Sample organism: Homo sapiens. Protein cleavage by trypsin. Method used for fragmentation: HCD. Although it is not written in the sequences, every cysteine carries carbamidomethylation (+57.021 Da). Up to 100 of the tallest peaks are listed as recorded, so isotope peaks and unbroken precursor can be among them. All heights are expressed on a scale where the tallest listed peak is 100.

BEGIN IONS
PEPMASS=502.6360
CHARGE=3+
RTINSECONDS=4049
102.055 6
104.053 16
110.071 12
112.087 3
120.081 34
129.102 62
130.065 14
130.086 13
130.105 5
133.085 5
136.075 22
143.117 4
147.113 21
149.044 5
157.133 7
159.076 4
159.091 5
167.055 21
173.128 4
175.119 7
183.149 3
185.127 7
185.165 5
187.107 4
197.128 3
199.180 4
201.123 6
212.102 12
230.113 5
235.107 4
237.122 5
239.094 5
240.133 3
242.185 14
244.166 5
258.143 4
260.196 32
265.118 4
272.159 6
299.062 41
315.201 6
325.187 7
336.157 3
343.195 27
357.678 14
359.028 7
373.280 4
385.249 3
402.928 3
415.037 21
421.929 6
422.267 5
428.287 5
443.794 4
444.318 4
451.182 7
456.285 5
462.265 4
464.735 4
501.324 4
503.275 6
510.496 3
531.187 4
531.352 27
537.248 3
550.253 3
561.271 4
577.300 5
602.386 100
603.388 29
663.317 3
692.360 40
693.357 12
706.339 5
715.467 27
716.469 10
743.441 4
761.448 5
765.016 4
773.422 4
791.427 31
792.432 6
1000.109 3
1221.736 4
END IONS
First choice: LKTYADVIASAILK (confidence 99%)
Modifications: none
Calculated monoisotopic mass: 1504.8865 Da
Precursor error: -0.2 ppm
Intensity explained: 59%
Backbone bonds with an ion: 9 of 13
Organism: Homo sapiens
Ions assigned: 129.102: y1-H2O, 130.086: y1-NH3, 130.105: y1-H2O 13C, 136.075: Y immonium, 147.113: y1, 157.133: int IA-CO, 159.076: int AS, 185.127: int IA, 212.102: int ASA-H2O, 230.113: int ASA, 235.107: int YA, 237.122: int TY-CO, 242.185: b2, 260.196: y2, 265.118: int TY, 272.159: int IAS, 336.157: int TYA, 343.195: int IASA, 373.280: y3, 444.318: y4, 451.182: int TYAD, 456.285: y9-H2O++, 531.352: y5, 602.386: y6, 603.388: y6 13C, 692.360: b6, 715.467: y7, 716.469: y7 13C, 773.422: b7-H2O, 791.427: b7, 792.432: b7 13C